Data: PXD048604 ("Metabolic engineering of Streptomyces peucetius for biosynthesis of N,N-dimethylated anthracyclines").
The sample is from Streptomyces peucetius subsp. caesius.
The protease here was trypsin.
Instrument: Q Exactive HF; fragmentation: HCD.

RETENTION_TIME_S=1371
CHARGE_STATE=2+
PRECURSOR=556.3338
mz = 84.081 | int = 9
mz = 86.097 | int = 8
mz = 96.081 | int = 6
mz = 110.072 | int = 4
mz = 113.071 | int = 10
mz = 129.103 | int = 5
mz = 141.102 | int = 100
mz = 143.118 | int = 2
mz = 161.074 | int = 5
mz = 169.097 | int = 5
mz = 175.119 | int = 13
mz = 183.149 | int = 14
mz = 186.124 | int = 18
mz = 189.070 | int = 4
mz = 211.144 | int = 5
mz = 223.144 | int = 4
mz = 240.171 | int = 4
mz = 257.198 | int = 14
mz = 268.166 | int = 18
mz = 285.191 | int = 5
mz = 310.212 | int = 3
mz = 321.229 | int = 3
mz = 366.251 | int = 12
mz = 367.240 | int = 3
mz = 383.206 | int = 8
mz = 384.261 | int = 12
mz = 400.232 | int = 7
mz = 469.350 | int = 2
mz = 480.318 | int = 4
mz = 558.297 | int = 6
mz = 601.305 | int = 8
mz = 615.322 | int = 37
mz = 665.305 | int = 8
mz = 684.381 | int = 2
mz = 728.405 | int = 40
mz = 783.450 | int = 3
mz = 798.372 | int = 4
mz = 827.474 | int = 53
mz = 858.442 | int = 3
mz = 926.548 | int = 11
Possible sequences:
1. [Carbamidomethyl]-KVVLGGTPGAR 0.55
2. K[Carbamidomethyl]VVLGGTPGAR 0.35
The peaks do not settle the modification site.
Explained peaks under the best match:
84.081	Imm-K-17
86.097	Imm-L/I
175.119	y_1
186.124	b_1
257.198	a_2
268.166	b_2-17
285.191	b_2
366.251	b_3-18
383.206	y_4-17
384.261	b_3
400.232	y_4
480.318	b_4-17
558.297	y_6
615.322	y_7
728.405	y_8
827.474	y_9
926.548	y_10